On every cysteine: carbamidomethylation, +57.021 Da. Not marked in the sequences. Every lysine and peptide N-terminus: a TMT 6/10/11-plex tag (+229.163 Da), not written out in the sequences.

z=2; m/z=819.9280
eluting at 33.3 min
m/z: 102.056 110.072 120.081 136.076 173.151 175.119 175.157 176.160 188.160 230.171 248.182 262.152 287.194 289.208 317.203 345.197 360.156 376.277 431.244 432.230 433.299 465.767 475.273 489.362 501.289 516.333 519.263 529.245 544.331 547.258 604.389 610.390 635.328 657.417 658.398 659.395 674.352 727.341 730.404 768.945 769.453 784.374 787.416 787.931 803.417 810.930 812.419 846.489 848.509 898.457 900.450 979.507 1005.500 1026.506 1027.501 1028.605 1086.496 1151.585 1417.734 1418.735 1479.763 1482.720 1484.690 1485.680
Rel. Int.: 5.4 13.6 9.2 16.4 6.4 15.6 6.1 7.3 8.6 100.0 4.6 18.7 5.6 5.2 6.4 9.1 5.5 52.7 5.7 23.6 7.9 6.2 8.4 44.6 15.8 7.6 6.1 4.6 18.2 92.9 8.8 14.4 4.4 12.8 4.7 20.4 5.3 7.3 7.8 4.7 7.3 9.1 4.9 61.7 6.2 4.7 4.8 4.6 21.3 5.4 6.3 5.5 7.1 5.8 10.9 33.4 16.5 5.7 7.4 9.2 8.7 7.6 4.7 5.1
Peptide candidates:
- SDDPM(+15.99)PFDIK	99%
Modifications: oxidation on M5
Molecular formula: C67[13C]8H117N13[15N]2O23S
Calculated mass: 1637.8377 Da
Matched intensity: 56%
Backbone bonds with an ion: 7 of 9
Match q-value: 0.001
Source protein: Carbonyl reductase [NADPH] 3 (CBR3, O75828)
Protein positions: 97-106
Organism: Homo sapiens
Observed mass: 1637.841 Da
Peak identities:
m/z 230.171: intact tag
m/z 547.258: b3
m/z 787.931: precursor-CH4SO++
m/z 376.277: y1
m/z 489.362: y2
m/z 1028.605: y7-CH4SO
m/z 432.230: b2
m/z 848.509: y5
m/z 1086.496: b8-CH4SO
m/z 120.081: immonium F
m/z 604.389: y3
m/z 317.203: b1
m/z 519.263: a3
m/z 360.156: int PFD
m/z 289.208: a1
m/z 810.930: precursor-H2O++
m/z 529.245: b3-H2O

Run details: The origin of the sample is Homo sapiens. Conditions of this sample: run type: fraction series; material: synovial tissue; mixed groups: rheumatoid arthritis pools and osteoarthritis pools; extract: high pH reversed-phase peptide fraction. Peptides were produced with trypsin as the protease. Mass spectrometer Q Exactive, fragmentation HCD.